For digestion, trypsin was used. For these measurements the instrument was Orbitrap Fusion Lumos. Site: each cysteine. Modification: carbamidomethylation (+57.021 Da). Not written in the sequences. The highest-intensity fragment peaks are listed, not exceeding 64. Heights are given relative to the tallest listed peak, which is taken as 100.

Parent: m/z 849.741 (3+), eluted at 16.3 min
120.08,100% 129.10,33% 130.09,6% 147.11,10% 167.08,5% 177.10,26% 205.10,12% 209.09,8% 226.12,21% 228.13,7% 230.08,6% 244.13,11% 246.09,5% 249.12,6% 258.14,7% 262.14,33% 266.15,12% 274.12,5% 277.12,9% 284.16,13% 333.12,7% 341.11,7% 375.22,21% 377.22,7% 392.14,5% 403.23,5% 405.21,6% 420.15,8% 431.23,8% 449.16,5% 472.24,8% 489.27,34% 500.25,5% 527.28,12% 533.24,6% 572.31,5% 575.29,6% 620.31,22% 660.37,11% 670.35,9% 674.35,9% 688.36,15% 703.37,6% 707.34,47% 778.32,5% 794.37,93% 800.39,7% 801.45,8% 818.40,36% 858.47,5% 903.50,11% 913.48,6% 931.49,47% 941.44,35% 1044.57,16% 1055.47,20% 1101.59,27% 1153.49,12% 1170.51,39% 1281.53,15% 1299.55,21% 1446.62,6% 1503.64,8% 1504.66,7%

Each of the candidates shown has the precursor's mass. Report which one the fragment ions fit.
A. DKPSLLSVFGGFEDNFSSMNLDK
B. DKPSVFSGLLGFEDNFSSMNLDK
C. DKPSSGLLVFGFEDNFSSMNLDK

DKPSVFSGLLGFEDNFSSMNLDK (B).

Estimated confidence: 0.99
Peak labels: y(1) 147.11, y(2) 262.14, y(3) 375.22, y(4) 489.27, y(5) 620.31, y(6) 707.34, y(7) 794.37, y(8) 941.44, y(9) 1055.47, y(10) 1170.51, y(11) 1299.55, y(12) 1446.62, y(13) 1503.64, b(2) 244.13, b(5) 527.28, b(6) 674.35, b(8) 818.40, b(9) 931.49, b(10) 1044.57, b(11) 1101.59, y(1)-H2O 129.10, y(1)-NH3 130.09, y(4)-NH3 472.24, y(10)-NH3 1153.49, y(11)-H2O 1281.53, b(2)-H2O 226.12, b(8)-H2O 800.39, b(9)-H2O 913.48, a(9) 903.50, internal GF-CO 177.10, internal GF 205.10, internal NL 228.13, internal DN 230.08, internal MN 246.09, internal FE-CO 249.12, internal SGL 258.14, internal PSV-H2O 266.15, internal FE 277.12, internal PSV 284.16, internal SMN 333.12, internal FED 392.14, internal FSGL 405.21, internal SSMN 420.15, internal PSVF 431.23, internal GFED 449.16, immonium F 120.08